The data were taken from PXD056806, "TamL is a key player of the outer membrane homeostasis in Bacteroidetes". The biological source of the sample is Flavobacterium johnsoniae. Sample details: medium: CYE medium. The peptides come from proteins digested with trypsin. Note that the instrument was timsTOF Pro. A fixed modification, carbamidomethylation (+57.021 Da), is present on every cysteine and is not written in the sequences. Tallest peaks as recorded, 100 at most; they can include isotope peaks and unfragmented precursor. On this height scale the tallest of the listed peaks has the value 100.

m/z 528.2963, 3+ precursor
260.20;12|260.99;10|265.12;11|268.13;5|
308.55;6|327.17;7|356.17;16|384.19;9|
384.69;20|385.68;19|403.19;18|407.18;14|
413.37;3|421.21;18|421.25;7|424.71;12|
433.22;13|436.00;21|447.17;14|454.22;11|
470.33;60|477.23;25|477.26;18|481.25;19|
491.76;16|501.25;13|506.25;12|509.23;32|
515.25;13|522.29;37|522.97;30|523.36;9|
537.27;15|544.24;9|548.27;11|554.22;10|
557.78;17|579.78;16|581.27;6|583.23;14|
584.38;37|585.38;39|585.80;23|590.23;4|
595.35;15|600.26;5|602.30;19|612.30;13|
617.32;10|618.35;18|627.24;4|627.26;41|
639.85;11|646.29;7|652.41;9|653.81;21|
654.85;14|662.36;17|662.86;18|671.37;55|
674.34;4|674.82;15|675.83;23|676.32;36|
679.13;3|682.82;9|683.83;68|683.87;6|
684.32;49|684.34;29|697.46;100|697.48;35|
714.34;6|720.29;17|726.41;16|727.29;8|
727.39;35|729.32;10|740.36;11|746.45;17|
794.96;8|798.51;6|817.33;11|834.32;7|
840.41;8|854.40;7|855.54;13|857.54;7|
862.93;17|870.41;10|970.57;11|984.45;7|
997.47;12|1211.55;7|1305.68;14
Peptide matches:
  LQKEDNGTLNPLLK | 0.99
PTMs: none
Intensity explained: 27%
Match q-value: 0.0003
Source protein: D-methionine transport system ATP-binding protein (SAMN05444388_11836, A0A1M5VKZ0)
Observed mass: 1581.867 Da
Peak annotations: 260.20 is y2, 470.33 is y4, 584.38 is y5, 697.46 is y6, 798.51 is y7, 855.54 is y8, 671.37 is y12++, 662.36 is b12++, 662.86 is y12-NH3++, 726.41 is y13-H2O++, 356.17 is b6-NH3++, 384.19 is b7-H2O++, 384.69 is b7-NH3++, 548.27 is b10-H2O++, 1305.68 is b12-H2O, 522.29 is parent-H2O+++